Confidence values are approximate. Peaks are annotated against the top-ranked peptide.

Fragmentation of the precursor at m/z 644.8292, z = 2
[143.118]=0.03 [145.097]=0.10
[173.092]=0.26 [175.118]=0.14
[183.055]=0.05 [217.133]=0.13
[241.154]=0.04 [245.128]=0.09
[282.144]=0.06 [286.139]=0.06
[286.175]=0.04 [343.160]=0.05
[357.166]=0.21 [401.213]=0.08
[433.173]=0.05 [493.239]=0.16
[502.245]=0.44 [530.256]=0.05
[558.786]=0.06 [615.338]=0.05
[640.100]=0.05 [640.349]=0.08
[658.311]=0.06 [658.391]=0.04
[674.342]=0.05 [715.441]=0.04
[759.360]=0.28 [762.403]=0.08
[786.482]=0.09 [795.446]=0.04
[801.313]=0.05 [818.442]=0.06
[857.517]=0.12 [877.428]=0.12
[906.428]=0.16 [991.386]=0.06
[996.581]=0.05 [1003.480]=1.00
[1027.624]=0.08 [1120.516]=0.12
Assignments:
  175.118 y1 +R
  401.213 y3 +PQ(deam)
  530.256 y4 +E
  658.311 y5 +Q
  759.360 y6 +T
  906.428 y7 +F
  1003.480 y8 +P
  502.245 y8(2+)
  558.786 y9(2+) +I
  173.092 b2 +TA
  286.175 b3 +I
  493.239 y8-H2O(2+)
  145.097 a2
  217.133 internal PF-CO
  245.128 internal PF
Top candidate: TAIPFTQEPQ(deam)R
Confidence in the match: 0.99
Elemental formula: C57H89N15O19
Theoretical neutral mass: 1287.6459 Da
Share of listed intensity explained: 64%
Bond coverage: 8 of 10
Protein: Cytoplasmic FMR1-interacting protein 2 (CYFIP2, Q96F07)
Protein positions: 891-901
Neutral mass: 1287.644 Da
Stretches of unproven order: T1-A2, P9-Q10

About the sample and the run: Sample species: Homo sapiens. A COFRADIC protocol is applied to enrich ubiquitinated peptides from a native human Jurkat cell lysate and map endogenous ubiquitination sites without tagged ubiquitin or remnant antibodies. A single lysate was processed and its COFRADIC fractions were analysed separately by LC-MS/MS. The sample: run type: fraction series; strain: Jurkat; material: cell lysate; extract: ubiquitinated peptides (COFRADIC enrichment); method: Q Exactive. The proteins underwent trypsin digestion. The fragments were produced by HCD.